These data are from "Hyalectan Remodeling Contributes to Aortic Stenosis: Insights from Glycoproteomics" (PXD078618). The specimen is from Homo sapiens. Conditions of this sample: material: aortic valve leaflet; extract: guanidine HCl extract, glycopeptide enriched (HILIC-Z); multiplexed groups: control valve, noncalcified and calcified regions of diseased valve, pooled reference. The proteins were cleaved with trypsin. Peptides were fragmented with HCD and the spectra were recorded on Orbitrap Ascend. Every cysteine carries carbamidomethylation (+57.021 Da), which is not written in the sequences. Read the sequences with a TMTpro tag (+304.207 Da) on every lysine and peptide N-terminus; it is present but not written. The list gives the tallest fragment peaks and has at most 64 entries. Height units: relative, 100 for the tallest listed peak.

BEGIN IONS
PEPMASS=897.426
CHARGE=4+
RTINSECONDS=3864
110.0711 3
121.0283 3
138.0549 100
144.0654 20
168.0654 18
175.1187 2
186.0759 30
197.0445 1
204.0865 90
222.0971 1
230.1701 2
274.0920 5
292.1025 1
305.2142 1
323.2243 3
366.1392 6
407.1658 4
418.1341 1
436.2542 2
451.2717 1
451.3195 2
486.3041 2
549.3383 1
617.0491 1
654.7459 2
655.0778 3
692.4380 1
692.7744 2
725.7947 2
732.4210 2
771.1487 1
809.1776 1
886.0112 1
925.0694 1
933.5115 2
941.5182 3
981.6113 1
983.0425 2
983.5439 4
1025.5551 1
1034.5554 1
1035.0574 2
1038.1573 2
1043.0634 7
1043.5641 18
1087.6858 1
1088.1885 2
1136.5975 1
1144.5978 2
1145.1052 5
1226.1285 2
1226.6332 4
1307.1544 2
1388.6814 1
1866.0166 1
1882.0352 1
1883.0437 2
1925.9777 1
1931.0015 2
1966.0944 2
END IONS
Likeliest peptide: MIENGSLSFLPTLR, glycosylated (about 1705 Da of glycan, composition uncertain), 90%
Neutral mass: 3585.675 Da
Assignments: HexNAc fragment 138.0549; HexNAc 204.0865; HexNAc-H2O 186.0759; HexNAc fragment 144.0654; HexNAc-2H2O 168.0654; Y1++ 1043.0634; HexHexNAc 366.1392; Y2++ isotope 1145.1052; Y0++ 941.5182; y4 486.3041; b1 436.2542; Y0 isotope 1883.0437; y1 175.1187; Y2++ 1144.5978; tag ion 305.2142; b8 1136.5975; Y0 1882.0352; b2 549.3383